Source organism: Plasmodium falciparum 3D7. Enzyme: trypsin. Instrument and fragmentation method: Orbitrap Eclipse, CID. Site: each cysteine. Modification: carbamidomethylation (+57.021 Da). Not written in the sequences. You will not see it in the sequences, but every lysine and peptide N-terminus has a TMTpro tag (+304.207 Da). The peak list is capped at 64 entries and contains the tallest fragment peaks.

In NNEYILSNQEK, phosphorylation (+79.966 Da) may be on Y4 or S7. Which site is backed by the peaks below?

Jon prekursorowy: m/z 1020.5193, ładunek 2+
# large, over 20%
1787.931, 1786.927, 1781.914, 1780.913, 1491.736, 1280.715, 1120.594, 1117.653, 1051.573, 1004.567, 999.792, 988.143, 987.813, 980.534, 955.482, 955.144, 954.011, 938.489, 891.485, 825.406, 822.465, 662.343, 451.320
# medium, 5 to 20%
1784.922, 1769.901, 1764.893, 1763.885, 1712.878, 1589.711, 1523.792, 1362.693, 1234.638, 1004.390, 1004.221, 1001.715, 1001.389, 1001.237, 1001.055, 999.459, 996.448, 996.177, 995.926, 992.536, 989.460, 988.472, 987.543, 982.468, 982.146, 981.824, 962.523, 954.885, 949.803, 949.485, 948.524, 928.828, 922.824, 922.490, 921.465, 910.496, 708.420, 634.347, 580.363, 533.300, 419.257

The answer is S7, corresponding to NNEYILS[+79.9663]NQEK. ion(s): b4 at 825.406, b5 at 938.489 and b6 at 1051.573 | fits: S7 | does not fit: Y4.

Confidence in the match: 99%
Fragment matches: 451.320 = y1 | 580.363 = y2 | 708.420 = y3 | 822.465 = y4 | 989.460 = y5 | 419.257 = b1 | 533.300 = b2 | 662.343 = b3 | 825.406 = b4 | 938.489 = b5 | 1051.573 = b6 | 1589.711 = b10 | 891.485 = y5-H3PO4 | 1004.567 = y6-H3PO4 | 1117.653 = y7-H3PO4 | 1280.715 = y8-H3PO4 | 1523.792 = y10-H3PO4 | 921.465 = b5-NH3 | 1120.594 = b7-H3PO4 | 1234.638 = b8-H3PO4 | 1362.693 = b9-H3PO4 | 1491.736 = b10-H3PO4 | 634.347 = a3 | 910.496 = a5